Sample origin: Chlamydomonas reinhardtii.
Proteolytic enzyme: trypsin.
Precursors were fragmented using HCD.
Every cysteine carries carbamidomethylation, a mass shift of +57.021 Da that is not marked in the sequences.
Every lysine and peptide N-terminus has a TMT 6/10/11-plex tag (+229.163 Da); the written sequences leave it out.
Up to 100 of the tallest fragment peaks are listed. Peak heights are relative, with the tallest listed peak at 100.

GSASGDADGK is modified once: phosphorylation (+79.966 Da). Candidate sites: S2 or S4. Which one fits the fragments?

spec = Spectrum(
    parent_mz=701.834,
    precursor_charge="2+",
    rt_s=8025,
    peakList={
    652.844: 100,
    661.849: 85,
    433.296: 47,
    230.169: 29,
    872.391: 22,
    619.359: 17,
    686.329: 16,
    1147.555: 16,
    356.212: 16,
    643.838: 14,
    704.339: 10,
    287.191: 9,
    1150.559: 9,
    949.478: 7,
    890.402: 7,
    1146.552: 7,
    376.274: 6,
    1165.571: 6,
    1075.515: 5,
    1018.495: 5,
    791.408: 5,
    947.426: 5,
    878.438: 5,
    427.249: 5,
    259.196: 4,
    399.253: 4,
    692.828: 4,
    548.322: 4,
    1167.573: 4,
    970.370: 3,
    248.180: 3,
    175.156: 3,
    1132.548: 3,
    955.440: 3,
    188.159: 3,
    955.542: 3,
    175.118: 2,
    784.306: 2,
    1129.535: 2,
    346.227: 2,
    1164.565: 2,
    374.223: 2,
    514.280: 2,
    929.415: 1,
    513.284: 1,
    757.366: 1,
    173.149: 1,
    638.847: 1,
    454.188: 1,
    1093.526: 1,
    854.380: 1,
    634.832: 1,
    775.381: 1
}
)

The peptide is GS(ph)ASGDADGK; the site is S2. With the modification on S2 there is a fit to b2+ at 454.188, y7+ at 878.438 and y8+ at 949.478; with it on S4 there is not.

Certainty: almost certain
Marked peaks: 376.274 = y1+, 433.296 = y2+, 548.322 = y3+, 619.359 = y4+, 791.408 = y6+, 878.438 = y7+, 949.478 = y8+, 287.191 = b1+, 454.188 = b2+, 784.306 = b6+, 970.370 = b8+, 1018.495 = y9-H3PO4+, 356.212 = b2-H3PO4+, 427.249 = b3-H3PO4+, 514.280 = b4-H3PO4+, 686.329 = b6-H3PO4+, 757.366 = b7-H3PO4+, 872.391 = b8-H3PO4+, 929.415 = b9-H3PO4+, 259.196 = a1+, 652.844 = parent-H3PO4++, 692.828 = parent-H2O++, 230.169 = intact tag